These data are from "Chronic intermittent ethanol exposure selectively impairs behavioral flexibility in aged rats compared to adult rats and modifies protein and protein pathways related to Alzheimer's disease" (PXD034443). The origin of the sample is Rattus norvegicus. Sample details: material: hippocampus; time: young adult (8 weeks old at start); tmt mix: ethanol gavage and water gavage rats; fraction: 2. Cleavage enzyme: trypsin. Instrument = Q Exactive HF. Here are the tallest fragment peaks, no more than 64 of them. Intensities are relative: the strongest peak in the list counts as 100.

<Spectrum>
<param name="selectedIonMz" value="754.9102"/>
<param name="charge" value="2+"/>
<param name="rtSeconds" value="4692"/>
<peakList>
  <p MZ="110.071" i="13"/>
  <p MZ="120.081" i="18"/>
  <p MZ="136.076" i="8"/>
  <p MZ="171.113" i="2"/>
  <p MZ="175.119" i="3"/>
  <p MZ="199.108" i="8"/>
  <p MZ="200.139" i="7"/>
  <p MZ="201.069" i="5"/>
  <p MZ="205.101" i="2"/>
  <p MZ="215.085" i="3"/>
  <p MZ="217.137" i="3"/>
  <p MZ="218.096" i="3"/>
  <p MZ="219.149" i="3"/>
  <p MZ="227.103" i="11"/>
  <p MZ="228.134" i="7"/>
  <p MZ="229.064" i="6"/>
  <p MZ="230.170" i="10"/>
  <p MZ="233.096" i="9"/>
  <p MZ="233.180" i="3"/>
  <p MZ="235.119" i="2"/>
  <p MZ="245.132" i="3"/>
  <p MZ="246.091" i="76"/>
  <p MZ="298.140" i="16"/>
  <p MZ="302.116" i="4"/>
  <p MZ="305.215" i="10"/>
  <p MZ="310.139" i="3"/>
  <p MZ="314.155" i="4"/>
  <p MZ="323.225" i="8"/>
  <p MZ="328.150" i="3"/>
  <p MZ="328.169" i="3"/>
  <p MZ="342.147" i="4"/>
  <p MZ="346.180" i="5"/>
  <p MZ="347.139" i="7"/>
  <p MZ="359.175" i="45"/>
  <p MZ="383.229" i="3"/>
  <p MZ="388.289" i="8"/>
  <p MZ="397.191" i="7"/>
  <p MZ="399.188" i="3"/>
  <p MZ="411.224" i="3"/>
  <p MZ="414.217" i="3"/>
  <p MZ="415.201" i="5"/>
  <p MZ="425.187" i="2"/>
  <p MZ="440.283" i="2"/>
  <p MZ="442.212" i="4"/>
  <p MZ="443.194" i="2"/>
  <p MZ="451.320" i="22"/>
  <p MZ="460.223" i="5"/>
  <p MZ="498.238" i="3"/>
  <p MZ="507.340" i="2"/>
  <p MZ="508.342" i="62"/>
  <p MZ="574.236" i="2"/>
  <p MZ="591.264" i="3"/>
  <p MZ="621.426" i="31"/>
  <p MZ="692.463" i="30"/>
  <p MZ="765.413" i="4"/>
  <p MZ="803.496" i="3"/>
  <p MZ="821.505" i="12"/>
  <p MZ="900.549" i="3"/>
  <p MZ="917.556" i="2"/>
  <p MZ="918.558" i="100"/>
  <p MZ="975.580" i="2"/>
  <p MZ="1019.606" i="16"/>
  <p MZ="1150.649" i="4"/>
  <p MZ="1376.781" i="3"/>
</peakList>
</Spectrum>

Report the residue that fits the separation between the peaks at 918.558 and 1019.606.
The two peaks differ by 101.048; this matches threonine (T), residue mass 101.048.

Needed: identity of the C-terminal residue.
Lysine, K.

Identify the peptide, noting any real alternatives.
MNLMTPEALGK(+304.21)
Est. probability: 99%

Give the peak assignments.
ion	m/z
y1 +K(+304.21)	451.32
y2 +G	508.34
y3 +L	621.43
y4 +A	692.46
y5 +E	821.51
y6 +P	918.56
y7 +T	1019.61
y8 +M	1150.65
b2 +MN	246.09
b3 +L	359.18
b5 +MT	591.26
y5-H2O	803.50
y6-H2O	900.55
b2-NH3	229.06
b3-NH3	342.15
b5-NH3	574.24
a2	218.10
LG internal	171.11
TP internal	199.11
NL-CO internal	200.14
MT-CO internal	205.10
MT-H2O internal	215.09
LM-CO internal	217.14
PE internal	227.10
NL internal	228.13
MT internal	233.10
LM internal	245.13
PEA internal	298.14
TPE-H2O internal	310.14
TPE internal	328.15
LMT-H2O internal	328.17
LMT internal	346.18
TPEA internal	399.19
PEAL internal	411.22
NLMT internal	460.22
tag ion	305.22

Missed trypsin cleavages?
No, none.

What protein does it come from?
Exocyst complex component 8 (Exoc8, O54924), residues 569 to 579.

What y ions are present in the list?
y1, y2, y3, y4, y5, y6, y7 and y8.